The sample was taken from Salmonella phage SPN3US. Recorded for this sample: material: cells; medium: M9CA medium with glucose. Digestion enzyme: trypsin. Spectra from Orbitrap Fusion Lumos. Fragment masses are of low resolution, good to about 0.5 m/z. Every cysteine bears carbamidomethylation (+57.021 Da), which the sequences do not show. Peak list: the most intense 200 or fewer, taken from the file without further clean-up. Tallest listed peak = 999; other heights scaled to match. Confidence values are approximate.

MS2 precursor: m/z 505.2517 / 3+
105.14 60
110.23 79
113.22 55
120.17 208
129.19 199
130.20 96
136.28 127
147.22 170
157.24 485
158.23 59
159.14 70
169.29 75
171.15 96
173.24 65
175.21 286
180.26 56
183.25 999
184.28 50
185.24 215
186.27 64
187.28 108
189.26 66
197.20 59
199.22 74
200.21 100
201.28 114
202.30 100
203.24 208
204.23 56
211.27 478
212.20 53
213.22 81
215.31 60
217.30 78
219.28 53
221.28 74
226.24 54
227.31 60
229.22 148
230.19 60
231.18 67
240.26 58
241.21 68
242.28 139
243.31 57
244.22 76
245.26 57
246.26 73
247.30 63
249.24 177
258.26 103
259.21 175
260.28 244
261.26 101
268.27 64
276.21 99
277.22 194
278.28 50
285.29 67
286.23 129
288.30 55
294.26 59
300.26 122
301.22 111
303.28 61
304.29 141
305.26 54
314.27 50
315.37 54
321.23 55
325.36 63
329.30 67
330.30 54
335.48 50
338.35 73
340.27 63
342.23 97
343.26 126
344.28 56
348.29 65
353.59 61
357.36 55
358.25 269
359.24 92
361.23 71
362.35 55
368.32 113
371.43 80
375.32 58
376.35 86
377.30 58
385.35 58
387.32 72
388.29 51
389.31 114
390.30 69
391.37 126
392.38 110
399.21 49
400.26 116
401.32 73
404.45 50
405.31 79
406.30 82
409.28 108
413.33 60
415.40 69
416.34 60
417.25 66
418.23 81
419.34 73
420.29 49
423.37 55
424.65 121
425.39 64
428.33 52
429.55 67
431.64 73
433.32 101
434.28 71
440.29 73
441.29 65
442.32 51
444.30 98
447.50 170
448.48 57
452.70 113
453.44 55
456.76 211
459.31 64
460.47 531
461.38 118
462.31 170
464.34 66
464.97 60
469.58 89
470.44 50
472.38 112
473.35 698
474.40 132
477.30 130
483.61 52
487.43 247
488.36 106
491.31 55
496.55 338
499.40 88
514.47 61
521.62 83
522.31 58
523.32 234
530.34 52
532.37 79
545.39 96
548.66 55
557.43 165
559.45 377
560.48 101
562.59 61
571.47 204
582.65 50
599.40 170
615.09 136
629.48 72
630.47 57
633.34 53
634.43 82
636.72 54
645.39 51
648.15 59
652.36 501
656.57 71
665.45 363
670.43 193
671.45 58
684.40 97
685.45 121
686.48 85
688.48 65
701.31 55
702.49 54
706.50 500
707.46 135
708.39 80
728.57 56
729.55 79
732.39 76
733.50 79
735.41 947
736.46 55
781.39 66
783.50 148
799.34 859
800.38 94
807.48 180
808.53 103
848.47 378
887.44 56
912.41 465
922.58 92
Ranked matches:
1. ALGMNDELAHSSIR	0.99
Mods: none | Formula: C62H104N20O22S | Calculated monoisotopic mass: 1512.7355 Da | Error: -1.5 ppm | Neutral mass: 1512.733 Da | Order not shown by the fragments: A1-L2, L8-A9
Peaks accounted for: 175.21 y1+; 288.30 y2+; 375.32 y3+; 462.31 y4+; 599.40 y5+; 783.50 y7+; 912.41 y8+; 456.76 y8++; 571.47 y10++; 665.45 y12++; 185.24 b2+; 242.28 b3+; 487.43 b5+; 157.24 a2+ or y1-H2O+; 444.30 y4-H2O+ or y12+++; 670.43 y6+ or b13++; 110.23 imm H; 488.36 b5+ M+1